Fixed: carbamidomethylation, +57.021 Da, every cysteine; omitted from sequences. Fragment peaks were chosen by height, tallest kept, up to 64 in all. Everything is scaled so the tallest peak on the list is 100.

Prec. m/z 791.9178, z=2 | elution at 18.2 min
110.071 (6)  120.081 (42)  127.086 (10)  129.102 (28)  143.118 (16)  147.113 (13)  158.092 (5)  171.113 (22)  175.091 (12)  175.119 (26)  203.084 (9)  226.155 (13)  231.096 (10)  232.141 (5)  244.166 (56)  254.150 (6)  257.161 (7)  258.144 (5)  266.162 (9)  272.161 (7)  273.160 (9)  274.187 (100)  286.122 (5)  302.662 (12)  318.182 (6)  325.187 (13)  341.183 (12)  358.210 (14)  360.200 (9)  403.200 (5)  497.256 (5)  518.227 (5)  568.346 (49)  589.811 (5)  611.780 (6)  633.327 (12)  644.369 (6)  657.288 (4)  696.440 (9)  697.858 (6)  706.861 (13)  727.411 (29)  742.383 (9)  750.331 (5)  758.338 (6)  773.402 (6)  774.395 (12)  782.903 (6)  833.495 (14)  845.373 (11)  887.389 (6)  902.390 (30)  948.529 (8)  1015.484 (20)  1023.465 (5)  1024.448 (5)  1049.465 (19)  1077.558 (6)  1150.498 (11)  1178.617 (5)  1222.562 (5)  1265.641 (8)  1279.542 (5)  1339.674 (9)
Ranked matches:
1. VAFSTEDHKPINPK - 0.99
Mods: none; Theoretical neutral mass: 1581.8151 Da; Intensity explained: 52%; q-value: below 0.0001; Measured neutral mass: 1581.821 Da
Annotation:
immonium H: 110.07
immonium F: 120.08
y1-18: 129.10
a2: 143.12
y1: 147.11
b2: 171.11
y2-18: 226.16
internal TE: 231.10
y2: 244.17
internal HK: 266.16
b3: 318.18
internal PIN: 325.19
y3-17: 341.18
y3: 358.21
y5: 568.35
y10(2+): 589.81
y11(2+): 633.33
y6: 696.44
y12-18(2+): 697.86
y12(2+): 706.86
y13(2+): 742.38
b7: 750.33
precursor-18(2+): 782.90
y7: 833.50
b8: 887.39
y8: 948.53
b9: 1015.48
y10: 1178.62
y11: 1265.64
b12: 1339.67

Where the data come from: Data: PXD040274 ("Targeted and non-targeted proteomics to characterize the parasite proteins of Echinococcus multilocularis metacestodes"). Sampled organism(s): Echinococcus multilocularis. Sample details: material: metacestode vesicle tissue; method: nanoLC C18, Q Exactive, data-dependent label-free. Digest: trypsin. Precursors were fragmented using HCD.